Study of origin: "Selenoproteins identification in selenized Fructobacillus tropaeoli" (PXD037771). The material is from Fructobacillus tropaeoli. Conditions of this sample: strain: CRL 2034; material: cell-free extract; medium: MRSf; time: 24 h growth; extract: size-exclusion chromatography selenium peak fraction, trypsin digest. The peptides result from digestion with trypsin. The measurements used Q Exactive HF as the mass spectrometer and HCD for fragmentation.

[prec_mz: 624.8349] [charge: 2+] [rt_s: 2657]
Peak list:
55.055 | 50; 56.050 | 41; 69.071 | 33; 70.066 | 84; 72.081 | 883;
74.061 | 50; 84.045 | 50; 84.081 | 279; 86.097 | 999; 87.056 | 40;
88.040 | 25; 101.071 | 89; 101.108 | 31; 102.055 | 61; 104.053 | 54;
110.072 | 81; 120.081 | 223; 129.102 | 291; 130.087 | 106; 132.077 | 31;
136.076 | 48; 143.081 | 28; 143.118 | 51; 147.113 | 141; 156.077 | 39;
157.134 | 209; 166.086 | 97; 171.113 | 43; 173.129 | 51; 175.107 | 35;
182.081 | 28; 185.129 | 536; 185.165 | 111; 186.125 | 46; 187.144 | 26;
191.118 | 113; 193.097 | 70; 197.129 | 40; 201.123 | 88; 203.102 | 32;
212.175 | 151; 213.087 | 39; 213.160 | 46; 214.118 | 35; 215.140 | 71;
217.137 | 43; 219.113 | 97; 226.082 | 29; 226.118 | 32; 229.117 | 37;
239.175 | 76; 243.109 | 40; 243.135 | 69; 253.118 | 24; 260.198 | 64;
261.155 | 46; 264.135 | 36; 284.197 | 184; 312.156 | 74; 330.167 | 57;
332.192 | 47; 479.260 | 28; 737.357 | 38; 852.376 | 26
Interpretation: IAVLDSGNFANK (prob. 99%)
Modifications: none
Calculated mass: 1247.6510 Da
Precursor error: +3.4 ppm
Ions assigned:
y1+ 147.113
y2+ 261.155
y3+ 332.192
y4+ 479.260
y7+ 737.357
y8+ 852.376
b2+ 185.129
b3+ 284.197
y1-H2O+ 129.102
y1-NH3+ 130.087
a2+ 157.134
int AV-CO 143.118
int AV 171.113
int VL-CO 185.165
int FA-CO 191.118
int LD-CO 201.123
int VL 213.160
int FA 219.113
int LD 229.117
imm V 72.081
imm K-NH3 84.081
imm L/I 86.097
imm N 87.056
imm D 88.040
imm K 101.108
imm F 120.081